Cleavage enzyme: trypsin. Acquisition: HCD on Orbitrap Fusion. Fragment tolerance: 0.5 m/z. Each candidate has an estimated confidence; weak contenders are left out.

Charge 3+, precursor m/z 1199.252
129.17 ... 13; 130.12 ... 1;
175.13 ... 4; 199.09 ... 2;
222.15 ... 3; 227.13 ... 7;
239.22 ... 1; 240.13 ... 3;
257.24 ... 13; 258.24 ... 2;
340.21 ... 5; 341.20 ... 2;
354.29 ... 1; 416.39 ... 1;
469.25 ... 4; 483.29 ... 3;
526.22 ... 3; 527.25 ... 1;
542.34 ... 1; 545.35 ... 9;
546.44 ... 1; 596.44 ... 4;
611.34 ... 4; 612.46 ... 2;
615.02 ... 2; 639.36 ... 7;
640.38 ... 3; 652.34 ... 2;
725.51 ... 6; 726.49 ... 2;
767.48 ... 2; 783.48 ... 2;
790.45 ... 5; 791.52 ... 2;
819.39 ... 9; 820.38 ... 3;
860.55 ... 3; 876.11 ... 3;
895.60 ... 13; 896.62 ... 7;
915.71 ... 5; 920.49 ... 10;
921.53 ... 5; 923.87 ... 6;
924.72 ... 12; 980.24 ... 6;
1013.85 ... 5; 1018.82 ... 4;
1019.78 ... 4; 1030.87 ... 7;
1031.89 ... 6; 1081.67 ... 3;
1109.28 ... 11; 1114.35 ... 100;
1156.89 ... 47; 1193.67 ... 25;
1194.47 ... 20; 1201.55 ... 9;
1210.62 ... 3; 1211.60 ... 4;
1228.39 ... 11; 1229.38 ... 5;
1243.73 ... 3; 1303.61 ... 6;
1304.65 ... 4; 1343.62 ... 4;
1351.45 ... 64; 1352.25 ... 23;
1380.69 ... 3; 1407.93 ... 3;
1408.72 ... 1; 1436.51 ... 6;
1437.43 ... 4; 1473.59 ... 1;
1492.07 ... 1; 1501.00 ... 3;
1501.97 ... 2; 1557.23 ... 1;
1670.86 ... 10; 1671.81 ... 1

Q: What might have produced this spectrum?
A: KKPEIEGLPSEGDQEERLGAEPTSETQDELQR
ID confidence: near certain, 99%
Alternatives: none

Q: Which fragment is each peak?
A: b2²⁺ 129.17 | y1 175.13 | b2-NH3 240.13 | b2 257.24 | b3 354.29 | b4 483.29 | y4 545.35 | y4 13C 546.44 | b5 596.44 | b6 725.51 | b6 13C 726.49 | b15²⁺ 819.39 | b8 895.60 | b8 13C 896.62 | y16²⁺ 915.71 | y17²⁺ 980.24 | y29³⁺ 1081.67 | y30³⁺ 1114.35 | y31³⁺ 1156.89 | precursor-H2O³⁺ 1193.67 | y11 1303.61 | y11 13C 1304.65 | y24²⁺ 1351.45 | b13 1380.69 | y25²⁺ 1407.93 | y26²⁺ 1436.51 | y27²⁺ 1501.00

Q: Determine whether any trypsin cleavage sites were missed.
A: Cleavage did not occur after K1 and R17; the total is 2.

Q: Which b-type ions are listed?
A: b2, b3, b4, b5, b6, b8, b13 and b15.

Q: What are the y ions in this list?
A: y1, y4, y11, y16, y17, y24, y25, y26, y27, y29, y30 and y31.